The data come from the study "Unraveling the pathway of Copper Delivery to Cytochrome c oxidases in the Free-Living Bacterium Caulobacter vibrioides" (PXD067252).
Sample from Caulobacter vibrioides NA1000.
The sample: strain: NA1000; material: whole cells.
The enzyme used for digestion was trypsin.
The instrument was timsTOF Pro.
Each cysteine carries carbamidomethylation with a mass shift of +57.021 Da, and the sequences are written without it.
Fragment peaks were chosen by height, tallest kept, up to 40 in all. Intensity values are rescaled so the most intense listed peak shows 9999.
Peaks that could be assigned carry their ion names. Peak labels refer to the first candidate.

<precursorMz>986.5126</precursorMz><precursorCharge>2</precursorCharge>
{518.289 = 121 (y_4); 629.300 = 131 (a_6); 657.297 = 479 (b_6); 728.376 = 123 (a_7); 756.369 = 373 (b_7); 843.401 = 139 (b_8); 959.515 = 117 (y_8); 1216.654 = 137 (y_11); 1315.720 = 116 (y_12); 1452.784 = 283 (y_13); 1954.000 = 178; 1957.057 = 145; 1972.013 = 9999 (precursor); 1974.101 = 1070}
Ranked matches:
1. GYEVAHVSGLEQALETLR (fairly high)
PTMs: none; Calculated mass: 1971.0062 Da; Mass error: +2.3 ppm; Explained intensity: 90%; Backbone bonds with an ion: 6 of 17; Protein match: Two-component response regulator protein (CCNA_01845, A0A0H3C8Y0); Neutral mass: 1971.011 Da; Residues the ladder does not order: G1-A5, G9-L10, E11-L14, E15-R18